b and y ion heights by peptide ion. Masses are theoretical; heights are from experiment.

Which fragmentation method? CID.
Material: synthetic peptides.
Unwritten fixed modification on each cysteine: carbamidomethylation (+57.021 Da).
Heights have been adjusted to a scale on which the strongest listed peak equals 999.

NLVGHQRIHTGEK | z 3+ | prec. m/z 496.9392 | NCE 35
147.113 2 y(1)
167.092 1 y(3)^2+
228.134 67 b(2)
276.155 1 y(2)
286.145 2 y(5)^2+
325.174 1 b(6)^2+
327.203 67 b(3)
333.177 2 y(3)
342.687 1 y(6)^2+
384.224 3 b(4)
403.225 6 b(7)^2+
434.225 9 y(4)
459.767 14 b(8)^2+
484.767 72 y(8)^2+
521.283 10 b(5)
528.297 2 b(9)^2+
553.297 33 y(9)^2+
571.283 5 y(5)
578.820 5 b(10)^2+
581.807 419 y(10)^2+
607.331 7 b(11)^2+
631.342 999 y(11)^2+
649.342 4 b(6)
671.852 67 b(12)^2+
684.367 15 y(6)
687.884 32 y(12)^2+
805.443 1 b(7)
918.527 1 b(8)
968.527 1 y(8)
1055.586 1 b(9)
1213.655 1 b(11)

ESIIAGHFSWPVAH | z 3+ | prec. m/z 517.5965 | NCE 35
156.077 9 y(1)
212.121 54 y(4)^2+
217.082 4 b(2)
227.114 15 y(2)
305.161 19 y(5)^2+
326.182 8 y(3)
330.166 8 b(3)
348.677 3 y(6)^2+
354.687 1 b(7)^2+
423.235 224 y(4)
428.222 4 b(8)^2+
443.250 9 b(4)
471.738 14 b(9)^2+
490.741 24 y(8)^2+
519.251 4 y(9)^2+
554.770 999 y(10)^2+
564.777 18 b(10)^2+
571.309 1 b(6)
609.314 39 y(5)
611.312 222 y(11)^2+
613.304 3 b(11)^2+
662.838 9 b(12)^2+
667.854 66 y(12)^2+
696.346 29 y(6)
698.356 4 b(13)^2+
708.367 2 b(7)
711.370 4 y(13)^2+
843.415 31 y(7)
855.436 1 b(8)
942.468 1 b(9)
980.474 1 y(8)
1108.532 1 y(10)
1128.547 1 b(10)

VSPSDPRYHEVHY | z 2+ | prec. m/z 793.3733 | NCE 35
284.160 4 b(3)
319.140 144 y(2)
370.190 1 b(7)^2+
371.193 3 b(4)
418.208 72 y(3)
424.190 2 y(6)^2+
486.219 107 b(5)
520.251 2 b(9)^2+
547.251 29 y(4)
550.767 581 y(8)^2+
583.272 1 b(6)
584.773 24 b(10)^2+
608.281 5 y(9)^2+
634.307 47 b(11)^2+
651.797 5 y(10)^2+
684.310 52 y(5)
700.323 769 y(11)^2+
702.836 576 b(12)^2+
739.373 16 b(7)
743.839 117 y(12)^2+
847.373 20 y(6)
902.437 22 b(8)
1003.474 6 y(7)
1039.496 63 b(9)
1100.527 999 y(8)
1168.538 187 b(10)
1215.554 11 y(9)
1267.607 313 b(11)
1302.586 11 y(10)
1399.639 22 y(11)
1404.666 2 b(12)
1486.671 1 y(12)